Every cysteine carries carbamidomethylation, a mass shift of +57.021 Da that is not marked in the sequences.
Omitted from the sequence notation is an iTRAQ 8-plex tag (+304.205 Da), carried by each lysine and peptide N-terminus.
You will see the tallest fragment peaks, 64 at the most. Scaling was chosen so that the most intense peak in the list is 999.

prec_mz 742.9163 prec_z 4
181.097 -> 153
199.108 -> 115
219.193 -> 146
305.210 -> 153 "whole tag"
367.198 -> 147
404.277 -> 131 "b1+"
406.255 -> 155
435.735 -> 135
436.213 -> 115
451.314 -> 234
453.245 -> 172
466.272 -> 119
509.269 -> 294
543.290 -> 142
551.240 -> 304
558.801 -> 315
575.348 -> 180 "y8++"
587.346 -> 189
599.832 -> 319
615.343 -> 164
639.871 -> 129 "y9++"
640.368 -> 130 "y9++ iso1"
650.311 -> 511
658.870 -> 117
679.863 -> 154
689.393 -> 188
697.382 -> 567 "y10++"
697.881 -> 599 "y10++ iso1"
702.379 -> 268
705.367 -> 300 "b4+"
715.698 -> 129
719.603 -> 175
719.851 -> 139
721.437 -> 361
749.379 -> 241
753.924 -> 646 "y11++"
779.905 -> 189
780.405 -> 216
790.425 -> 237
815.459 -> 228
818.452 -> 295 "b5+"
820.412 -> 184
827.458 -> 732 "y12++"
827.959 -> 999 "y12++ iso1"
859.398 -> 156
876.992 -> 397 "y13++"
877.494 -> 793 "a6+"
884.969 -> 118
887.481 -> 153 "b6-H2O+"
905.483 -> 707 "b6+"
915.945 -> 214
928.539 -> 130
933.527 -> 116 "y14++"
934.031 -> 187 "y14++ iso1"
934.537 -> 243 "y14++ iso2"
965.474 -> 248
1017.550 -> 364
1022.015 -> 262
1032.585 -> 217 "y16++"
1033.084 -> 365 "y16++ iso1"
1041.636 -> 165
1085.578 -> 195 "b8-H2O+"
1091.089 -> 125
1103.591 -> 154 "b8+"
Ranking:
  VADDLSPTIVFIDEIDAVGSKR (high)
Formula: C118[13C]14H218N32[15N]2O42 | Theoretical neutral mass: 2967.6378 Da | Error: -0.6 ppm | Protein match: AAA+ ATPase domain-containing protein (PTTT1_LOCUS45516, A0A8J9X8Y9) | Residues: 117-138 | Order not fixed by the main ion series: A2-D4, P7-T8, I15-R22

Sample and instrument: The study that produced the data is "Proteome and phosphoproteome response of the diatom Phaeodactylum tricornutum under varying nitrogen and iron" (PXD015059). Sample species: Phaeodactylum tricornutum. Sample conditions: material: cells. Digested with trypsin. Data were collected on LTQ Orbitrap Velos.